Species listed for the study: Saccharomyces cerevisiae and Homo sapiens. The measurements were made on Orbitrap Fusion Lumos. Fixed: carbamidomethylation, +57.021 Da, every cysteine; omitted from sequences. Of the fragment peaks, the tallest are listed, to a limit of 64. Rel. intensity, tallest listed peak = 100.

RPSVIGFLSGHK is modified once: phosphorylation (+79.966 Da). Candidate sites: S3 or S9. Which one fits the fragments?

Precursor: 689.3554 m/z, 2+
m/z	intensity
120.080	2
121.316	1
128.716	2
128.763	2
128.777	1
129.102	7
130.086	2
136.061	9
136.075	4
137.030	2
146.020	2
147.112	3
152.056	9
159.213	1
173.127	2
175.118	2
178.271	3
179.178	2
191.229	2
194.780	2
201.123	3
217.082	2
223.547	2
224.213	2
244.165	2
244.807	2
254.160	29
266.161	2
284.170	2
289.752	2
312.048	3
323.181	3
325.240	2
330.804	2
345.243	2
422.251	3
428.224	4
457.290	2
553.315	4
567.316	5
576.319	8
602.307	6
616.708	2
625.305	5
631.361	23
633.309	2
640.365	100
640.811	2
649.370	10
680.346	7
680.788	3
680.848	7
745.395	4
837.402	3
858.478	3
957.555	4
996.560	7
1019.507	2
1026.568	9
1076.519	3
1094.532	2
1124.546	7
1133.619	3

The modification resides on S3; written in full, RPS(+79.97)VIGFLSGHK. When tested against y4 at 428.224, y7 at 745.395 and y9 at 957.555, the placement at S3 holds and the placement at S9 does not.

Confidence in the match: very high, 99%
Peak annotations:
* 640.365 = prec-H3PO4 2+
* 254.160 = b2
* 1026.568 = y10-H3PO4
* 680.848 = prec-H2O 2+ isotope
* 996.560 = b10-H3PO4
* 129.102 = y1-H2O
* 680.346 = prec-H2O 2+
* 1124.546 = y10
* 567.316 = b11-H3PO4 2+
* 745.395 = y7
* 428.224 = y4
* 957.555 = y9
* 201.123 = int. LS
* 323.181 = b3-H3PO4
* 147.112 = y1
* 1076.519 = b10-H2O
* 422.251 = b4-H3PO4
* 858.478 = y8
* 1133.619 = b11-H3PO4
* 837.402 = b7
* 120.080 = immonium F
* 1019.507 = b9-H2O
* 1094.532 = b10
* 266.161 = y2-H2O
* 284.170 = y2
* 633.309 = b5
* 130.086 = y1-NH3
* 173.127 = int. LS-CO